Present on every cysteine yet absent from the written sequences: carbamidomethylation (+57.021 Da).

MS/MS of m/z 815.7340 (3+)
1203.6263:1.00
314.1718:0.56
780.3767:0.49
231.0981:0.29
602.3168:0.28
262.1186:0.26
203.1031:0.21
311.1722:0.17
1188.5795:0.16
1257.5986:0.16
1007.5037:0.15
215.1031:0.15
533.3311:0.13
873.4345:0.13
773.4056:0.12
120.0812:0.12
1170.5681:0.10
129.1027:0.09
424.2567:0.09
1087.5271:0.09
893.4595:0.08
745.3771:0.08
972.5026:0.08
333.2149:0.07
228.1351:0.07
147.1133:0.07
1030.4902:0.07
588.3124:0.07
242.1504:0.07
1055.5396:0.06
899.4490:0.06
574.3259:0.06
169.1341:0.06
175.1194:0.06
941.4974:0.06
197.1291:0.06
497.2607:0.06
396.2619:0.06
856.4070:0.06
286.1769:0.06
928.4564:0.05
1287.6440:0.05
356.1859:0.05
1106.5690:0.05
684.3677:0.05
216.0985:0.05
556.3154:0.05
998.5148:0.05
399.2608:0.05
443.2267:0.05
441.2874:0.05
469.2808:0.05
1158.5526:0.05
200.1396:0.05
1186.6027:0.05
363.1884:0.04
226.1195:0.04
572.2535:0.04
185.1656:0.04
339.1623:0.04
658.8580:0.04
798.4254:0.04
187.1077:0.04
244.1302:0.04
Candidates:
* TEIDKPSQMQVTDVQDN(-17.03)SISVK (moderate)
Precursor neutral mass: 2444.180 Da
Fragment annotation: 129.1027: y1-H2O; 147.1133: y1; 203.1031: a2; 231.0981: b2; 333.2149: y3; 533.3311: y5; 572.2535: internal PSQMQ; 745.3771: y7; 856.4070: y8-NH3; 873.4345: y8; 899.4490: b8; 972.5026: y9; 1030.4902: b9; 1087.5271: y10; 1158.5526: b10; 1170.5681: y11-H2O; 1188.5795: y11; 1287.6440: y12

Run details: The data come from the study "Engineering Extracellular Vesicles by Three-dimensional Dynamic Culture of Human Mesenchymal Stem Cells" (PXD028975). The sample material stems from Homo sapiens. Proteolytic enzyme: trypsin. The experiment used Q Exactive HF as its mass spectrometer.